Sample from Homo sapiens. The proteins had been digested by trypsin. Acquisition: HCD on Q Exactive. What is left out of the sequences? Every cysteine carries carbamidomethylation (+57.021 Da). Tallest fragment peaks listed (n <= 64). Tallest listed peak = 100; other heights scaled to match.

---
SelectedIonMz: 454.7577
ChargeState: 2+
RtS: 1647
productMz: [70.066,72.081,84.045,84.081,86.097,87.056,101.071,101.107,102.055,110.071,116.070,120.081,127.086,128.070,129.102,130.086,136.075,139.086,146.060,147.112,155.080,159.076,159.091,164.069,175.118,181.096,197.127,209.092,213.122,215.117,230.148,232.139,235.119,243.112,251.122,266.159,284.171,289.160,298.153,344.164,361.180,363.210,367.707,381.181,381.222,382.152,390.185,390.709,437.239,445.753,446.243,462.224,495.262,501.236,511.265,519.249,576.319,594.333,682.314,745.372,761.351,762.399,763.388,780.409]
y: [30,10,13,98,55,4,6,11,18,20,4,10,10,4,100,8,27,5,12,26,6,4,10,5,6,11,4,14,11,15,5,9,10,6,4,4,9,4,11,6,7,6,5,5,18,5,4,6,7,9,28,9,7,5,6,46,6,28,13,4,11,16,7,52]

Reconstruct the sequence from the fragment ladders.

The precursor sits at m/z 454.7577 with charge 2+, so the neutral mass is 907.501 Da.

y ions: C-terminus first, starting mass water plus a proton (19.018):
y1 147.112: +128.094 = K
y2 284.171: +137.059 = H
y3 381.222: +97.051 = P
y4 495.262: +114.040 = N
y5 594.333: +99.071 = V
y6 780.409: +186.076 = W
Subtract the last y ion from the whole peptide (MH+): 128.10 = K

The peptide assignment is KWVNPHK, for which the calculated mass is 907.503 Da.

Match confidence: 99%
Explained peaks: 129.102 -> y1-H2O; 84.081 -> Imm-K-NH3; 780.409 -> y6; 70.066 -> Imm-P; 446.243 -> precursor-NH3²⁺; 594.333 -> y5; 147.112 -> y1; 110.071 -> Imm-H; 381.222 -> y3; 762.399 -> b6; 101.107 -> a1; 298.153 -> b2-NH3; 159.091 -> Imm-W; 72.081 -> Imm-V; 284.171 -> y2; 445.753 -> precursor-H2O²⁺; 130.086 -> y1-NH3; 763.388 -> y6-NH3; 495.262 -> y4; 511.265 -> b4-NH3; 363.210 -> y3-H2O; 390.709 -> y6²⁺; 266.159 -> y2-H2O; 87.056 -> Imm-N; 289.160 -> y5-NH3²⁺; 745.372 -> b6-NH3